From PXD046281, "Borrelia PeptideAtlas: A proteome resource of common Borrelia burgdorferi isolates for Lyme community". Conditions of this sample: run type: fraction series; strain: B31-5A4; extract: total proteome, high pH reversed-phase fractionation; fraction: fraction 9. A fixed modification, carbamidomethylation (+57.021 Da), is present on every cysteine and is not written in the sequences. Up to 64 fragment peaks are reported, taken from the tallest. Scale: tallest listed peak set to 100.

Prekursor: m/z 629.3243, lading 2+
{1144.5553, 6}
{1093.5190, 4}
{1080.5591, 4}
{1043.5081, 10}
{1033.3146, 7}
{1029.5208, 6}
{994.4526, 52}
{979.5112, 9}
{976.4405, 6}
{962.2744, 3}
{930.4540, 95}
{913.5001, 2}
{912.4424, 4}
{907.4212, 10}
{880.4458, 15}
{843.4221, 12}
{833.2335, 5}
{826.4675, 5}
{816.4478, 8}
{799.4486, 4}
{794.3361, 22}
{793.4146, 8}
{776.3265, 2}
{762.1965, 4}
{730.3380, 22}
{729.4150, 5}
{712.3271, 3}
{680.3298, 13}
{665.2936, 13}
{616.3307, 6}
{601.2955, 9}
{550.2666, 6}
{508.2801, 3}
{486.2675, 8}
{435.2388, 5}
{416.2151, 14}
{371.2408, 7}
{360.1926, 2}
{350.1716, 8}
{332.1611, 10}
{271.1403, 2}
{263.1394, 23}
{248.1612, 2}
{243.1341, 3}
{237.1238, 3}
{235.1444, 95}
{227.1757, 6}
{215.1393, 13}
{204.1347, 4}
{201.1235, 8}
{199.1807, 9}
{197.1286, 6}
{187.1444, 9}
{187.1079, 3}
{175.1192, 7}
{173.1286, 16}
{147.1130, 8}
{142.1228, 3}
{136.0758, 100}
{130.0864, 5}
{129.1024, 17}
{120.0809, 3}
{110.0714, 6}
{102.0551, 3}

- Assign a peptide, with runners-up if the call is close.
  ITYSIGDM[Oxidation]LTK, firm

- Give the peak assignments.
  y1-H2O at 129.1024, y1-NH3 at 130.0864, imm Y at 136.0758, y1 at 147.1130, a2 at 187.1444, b2-H2O at 197.1286, b2 at 215.1393, y2 at 248.1612, b3-H2O at 360.1926, y4 at 508.2801, y6-CH4SO at 616.3307, y6 at 680.3298, y7-CH4SO at 729.4150, y7 at 793.4146, y8-CH4SO at 816.4478, y8 at 880.4458, y9-CH4SO at 979.5112, y9 at 1043.5081, y10-CH4SO at 1080.5591, b10-H2O at 1093.5190, y10 at 1144.5553

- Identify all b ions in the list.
  b2.